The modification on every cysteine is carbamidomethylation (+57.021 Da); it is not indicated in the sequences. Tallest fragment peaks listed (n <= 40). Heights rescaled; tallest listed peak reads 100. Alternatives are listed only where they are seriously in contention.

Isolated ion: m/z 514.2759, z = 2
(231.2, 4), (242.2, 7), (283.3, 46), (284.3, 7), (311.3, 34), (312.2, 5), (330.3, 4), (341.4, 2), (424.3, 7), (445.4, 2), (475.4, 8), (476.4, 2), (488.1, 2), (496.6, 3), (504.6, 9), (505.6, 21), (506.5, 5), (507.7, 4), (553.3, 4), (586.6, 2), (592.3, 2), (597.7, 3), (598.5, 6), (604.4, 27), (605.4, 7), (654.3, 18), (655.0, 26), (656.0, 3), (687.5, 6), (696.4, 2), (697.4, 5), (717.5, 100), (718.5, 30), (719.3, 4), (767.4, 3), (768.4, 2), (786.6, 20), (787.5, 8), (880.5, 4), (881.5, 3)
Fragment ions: 242.2: y2-H2O, 283.3: a2, 311.3: b2, 424.3: b3, 475.4: y4, 476.4: y4 isotope, 505.6: prec-H2O++, 553.3: b4, 604.4: y5, 605.4: y5 isotope, 654.3: b5, 717.5: y6, 718.5: y6 isotope, 880.5: y7
Peptide call: FYIETNLK [confident]
Modifications: none
Precursor mass error: -1.3 ppm
Matched intensity: 69%
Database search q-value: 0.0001
Stretches of unproven order: N6-K8

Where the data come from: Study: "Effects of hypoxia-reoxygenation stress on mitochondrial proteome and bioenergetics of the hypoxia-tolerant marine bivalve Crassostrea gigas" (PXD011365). Sample organism: Magallana gigas. Sample conditions: material: gill mitochondria; extract: phosphoprotein-enriched mitochondrial proteins. Digestion enzyme: trypsin. The method of fragmentation was CID. Fragment masses are of low resolution, good to about 0.5 m/z.